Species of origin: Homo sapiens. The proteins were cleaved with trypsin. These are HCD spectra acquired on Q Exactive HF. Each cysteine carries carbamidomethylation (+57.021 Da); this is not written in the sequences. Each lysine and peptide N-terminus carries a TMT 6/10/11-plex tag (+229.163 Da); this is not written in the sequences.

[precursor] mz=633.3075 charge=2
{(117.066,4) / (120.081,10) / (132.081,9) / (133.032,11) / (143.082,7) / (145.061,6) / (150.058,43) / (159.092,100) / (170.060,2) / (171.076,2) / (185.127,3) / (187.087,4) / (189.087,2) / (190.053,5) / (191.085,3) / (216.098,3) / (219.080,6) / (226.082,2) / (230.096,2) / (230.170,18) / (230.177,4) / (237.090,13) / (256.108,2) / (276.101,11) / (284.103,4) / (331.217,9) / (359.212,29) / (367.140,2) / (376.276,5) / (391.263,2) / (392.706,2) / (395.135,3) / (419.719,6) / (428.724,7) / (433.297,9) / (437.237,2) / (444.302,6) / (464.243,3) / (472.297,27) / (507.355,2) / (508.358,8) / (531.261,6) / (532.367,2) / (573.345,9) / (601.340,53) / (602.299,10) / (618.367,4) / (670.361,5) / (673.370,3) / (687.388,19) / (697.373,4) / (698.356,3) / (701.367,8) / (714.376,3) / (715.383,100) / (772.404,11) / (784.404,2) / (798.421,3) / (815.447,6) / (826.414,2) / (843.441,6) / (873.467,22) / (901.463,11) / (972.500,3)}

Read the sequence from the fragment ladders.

Charge 2+ and m/z 633.3075 put the neutral mass of the precursor at 1264.600 Da.

b ions, from the N-terminus, starting at a proton (1.007):
b1 359.212: +358.205 = E with the terminal +229.16
b2 472.297: +113.085 = L/I
b3 601.340: +129.043 = E
b4 715.383: +114.043 = N
b5 901.463: +186.080 = W
b6 972.500: +71.037 = A
What is left from the last b ion to MH+ less water: 275.10 = a gap that may be M(+15.99) + Q (this step gives no order)

Reading, N- to C-terminus: ELENWA{275.10} (unresolved stretches are given as masses). L = Leu or Ile.

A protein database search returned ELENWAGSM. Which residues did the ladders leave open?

275.10: GSM, 275.094 by calculation
Total: 1264.596 Da calculated, 1264.600 Da from the precursor.

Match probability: 99%
Annotated peaks: GS-CO internal at 117.066 | GS internal at 145.061 | y1 at 150.058 | imm(W) at 159.092 | AGS internal at 216.098 | y2-H2O at 219.080 | cleaved tag at 230.170 | y2 at 237.090 | y3-H2O at 276.101 | a1 at 331.217 | b1 at 359.212 | a2 at 444.302 | b2 at 472.297 | a3 at 573.345 | b3 at 601.340 | a4 at 687.388 | b4-H2O at 697.373 | b4-NH3 at 698.356 | b4 at 715.383 | a5 at 873.467 | b5 at 901.463 | b6 at 972.500